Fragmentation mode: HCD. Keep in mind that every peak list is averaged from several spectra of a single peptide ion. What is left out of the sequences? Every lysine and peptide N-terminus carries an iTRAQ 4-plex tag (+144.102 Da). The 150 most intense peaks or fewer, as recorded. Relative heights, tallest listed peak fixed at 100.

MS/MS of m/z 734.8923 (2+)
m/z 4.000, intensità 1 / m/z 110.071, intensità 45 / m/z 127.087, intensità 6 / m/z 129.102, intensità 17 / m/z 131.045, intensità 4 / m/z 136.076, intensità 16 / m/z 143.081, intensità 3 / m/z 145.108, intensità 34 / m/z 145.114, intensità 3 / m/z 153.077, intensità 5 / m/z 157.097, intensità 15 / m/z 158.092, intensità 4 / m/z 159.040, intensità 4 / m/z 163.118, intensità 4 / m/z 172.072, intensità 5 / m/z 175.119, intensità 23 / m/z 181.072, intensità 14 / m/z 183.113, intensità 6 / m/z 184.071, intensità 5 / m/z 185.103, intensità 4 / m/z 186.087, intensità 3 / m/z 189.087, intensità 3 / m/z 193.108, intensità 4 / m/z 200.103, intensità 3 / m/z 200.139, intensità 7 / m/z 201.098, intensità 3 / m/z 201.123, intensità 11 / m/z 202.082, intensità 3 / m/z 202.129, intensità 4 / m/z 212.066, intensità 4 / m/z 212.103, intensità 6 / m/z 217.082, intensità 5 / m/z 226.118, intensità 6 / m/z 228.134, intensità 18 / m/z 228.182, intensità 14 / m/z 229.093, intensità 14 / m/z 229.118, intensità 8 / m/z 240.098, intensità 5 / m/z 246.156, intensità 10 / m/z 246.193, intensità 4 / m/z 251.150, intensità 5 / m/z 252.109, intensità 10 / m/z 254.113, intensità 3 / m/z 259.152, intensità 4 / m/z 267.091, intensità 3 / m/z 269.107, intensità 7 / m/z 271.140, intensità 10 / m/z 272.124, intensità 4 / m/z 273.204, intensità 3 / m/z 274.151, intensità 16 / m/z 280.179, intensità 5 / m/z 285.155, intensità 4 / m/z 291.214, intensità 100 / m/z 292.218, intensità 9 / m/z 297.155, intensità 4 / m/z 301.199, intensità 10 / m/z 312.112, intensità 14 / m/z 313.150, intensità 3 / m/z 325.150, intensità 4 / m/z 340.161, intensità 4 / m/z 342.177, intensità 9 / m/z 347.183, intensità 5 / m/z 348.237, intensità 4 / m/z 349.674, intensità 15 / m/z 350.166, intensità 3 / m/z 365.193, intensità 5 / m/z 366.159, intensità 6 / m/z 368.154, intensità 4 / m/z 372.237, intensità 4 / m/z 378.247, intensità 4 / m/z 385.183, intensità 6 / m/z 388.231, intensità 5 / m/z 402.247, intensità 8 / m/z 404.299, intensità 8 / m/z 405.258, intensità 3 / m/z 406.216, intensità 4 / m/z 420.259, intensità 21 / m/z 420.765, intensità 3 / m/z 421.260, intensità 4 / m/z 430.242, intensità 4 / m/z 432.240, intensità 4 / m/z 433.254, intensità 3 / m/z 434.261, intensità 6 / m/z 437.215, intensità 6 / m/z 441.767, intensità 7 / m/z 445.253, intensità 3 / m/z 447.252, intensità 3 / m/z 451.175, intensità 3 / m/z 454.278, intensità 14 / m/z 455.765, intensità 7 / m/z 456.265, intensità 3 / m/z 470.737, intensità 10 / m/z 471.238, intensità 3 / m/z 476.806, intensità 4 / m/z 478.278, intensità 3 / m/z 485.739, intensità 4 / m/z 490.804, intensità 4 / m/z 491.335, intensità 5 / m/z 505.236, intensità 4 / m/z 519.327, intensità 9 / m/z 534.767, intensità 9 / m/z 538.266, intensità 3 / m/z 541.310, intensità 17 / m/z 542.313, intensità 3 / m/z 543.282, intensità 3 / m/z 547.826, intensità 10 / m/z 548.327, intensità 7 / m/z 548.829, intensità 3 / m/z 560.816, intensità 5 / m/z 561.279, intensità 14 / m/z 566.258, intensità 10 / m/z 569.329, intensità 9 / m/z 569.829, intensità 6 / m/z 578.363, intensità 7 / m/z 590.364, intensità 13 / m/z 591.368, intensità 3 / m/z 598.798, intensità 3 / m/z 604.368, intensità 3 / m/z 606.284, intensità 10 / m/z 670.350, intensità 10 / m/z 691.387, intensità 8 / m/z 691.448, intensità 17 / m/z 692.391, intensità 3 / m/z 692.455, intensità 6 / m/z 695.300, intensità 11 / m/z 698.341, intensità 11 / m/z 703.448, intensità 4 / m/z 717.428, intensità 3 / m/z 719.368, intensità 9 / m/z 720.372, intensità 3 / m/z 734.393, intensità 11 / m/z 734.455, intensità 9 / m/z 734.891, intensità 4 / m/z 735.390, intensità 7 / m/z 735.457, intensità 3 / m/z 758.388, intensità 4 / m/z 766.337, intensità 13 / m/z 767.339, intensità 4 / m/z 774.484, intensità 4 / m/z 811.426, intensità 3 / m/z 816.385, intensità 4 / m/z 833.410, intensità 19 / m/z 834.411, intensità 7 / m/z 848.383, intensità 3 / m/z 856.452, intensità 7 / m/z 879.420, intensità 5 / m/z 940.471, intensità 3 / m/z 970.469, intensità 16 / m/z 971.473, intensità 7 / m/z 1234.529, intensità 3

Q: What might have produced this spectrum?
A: EYEEALAVEK
Assignment confidence: 99%

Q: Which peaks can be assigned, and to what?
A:
291.214: y1
145.108: tag ion
420.259: y2
274.151: b1
136.076: imm(Y)
766.337: b5
590.364: y4
695.300: b4
246.156: a1
566.258: b3
292.218: y1 M+1
519.327: y3
402.247: y2-H2O
437.215: b2
879.420: b6
703.448: y5
734.891: parent 2+
774.484: y6
767.339: b5 M+1
421.260: y2 M+1
273.204: y1-H2O
538.266: a3
591.368: y4 M+1